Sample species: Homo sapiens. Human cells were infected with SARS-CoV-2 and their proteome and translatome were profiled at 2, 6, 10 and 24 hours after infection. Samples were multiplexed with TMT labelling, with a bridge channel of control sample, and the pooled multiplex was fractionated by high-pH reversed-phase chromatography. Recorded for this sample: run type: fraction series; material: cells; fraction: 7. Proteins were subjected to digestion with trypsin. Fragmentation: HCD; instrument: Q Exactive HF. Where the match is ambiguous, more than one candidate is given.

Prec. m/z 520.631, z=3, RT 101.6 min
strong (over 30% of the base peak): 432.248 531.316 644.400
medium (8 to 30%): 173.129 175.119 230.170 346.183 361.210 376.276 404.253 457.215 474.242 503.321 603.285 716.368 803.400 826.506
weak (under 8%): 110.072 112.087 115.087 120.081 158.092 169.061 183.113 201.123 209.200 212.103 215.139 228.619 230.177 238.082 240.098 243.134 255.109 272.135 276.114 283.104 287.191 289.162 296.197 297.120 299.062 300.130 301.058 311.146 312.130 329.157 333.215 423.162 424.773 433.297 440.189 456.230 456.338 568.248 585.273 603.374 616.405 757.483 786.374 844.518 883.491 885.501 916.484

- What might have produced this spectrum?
  1) (+229.16)-MAVILSLEQGNR (prob. 0.99)

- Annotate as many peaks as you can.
  R-NH3 immonium (112.087), y1-NH3 (158.092), internal-LS-CO (173.129), y1 (175.119), internal-LS-H2O (183.113), internal-LS (201.123), internal-LE-CO (215.139), intact tag (230.170), internal-LE (243.134), y2-NH3 (272.135), y2 (289.162), internal-QGN (300.130), y3-NH3 (329.157), a1 (333.215), y3 (346.183), b1 (361.210), a2 (404.253), b2 (432.248), y4-H2O (456.230), y4-NH3 (457.215), y4 (474.242), a3 (503.321), b3 (531.316), y5-H2O (585.273), y5 (603.285), a4 (616.405), b4 (644.400), y6 (716.368), b5 (757.483), y7-NH3 (786.374), y7 (803.400), b6-H2O (826.506), b6 (844.518), y8 (916.484)

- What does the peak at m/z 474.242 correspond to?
  The peak at m/z 474.242 belongs to y4, i.e. the last 4 residues (QGNR), charge 1+.

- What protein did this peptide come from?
  TP53-binding protein 1 (TP53BP1, Q12888), residues 1584 to 1595.

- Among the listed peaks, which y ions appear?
  y1, y2, y3, y4, y5, y6, y7 and y8.